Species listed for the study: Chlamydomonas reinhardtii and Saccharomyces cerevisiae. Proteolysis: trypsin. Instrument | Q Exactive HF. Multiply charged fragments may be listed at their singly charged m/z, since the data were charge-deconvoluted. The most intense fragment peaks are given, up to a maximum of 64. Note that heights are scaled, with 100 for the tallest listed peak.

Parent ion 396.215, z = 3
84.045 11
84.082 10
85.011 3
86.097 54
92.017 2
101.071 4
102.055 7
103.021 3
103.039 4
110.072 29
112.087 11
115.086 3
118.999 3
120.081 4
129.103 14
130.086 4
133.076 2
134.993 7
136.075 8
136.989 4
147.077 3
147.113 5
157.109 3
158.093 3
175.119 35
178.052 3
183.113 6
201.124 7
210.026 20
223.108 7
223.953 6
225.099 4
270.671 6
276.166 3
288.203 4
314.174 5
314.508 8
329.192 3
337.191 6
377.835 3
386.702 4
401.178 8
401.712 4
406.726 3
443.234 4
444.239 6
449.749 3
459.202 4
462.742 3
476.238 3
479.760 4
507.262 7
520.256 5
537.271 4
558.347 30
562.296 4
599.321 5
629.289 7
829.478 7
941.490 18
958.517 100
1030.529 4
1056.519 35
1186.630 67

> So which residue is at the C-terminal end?
R = arginine.

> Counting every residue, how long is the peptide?
A total of 9 residues.

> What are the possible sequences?
1. LDERDQVRR: confident, 99%

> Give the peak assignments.
958.517,y7
1186.630,prec
86.097,Imm-L/I
1056.519,y8-NH3
175.119,y1
558.347,y4
941.490,y7-NH3
112.087,Imm-R-NH3
84.045,Imm-E-H2O
401.178,int. DER
201.124,a2
629.289,b5
102.055,Imm-E
829.478,y6
337.191,y5++
101.071,Imm-Q
537.271,y8++
479.760,y7++
158.093,y1-NH3
157.109,y1-H2O
406.726,y6-NH3++

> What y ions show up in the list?
y1, y4, y5, y6, y7 and y8.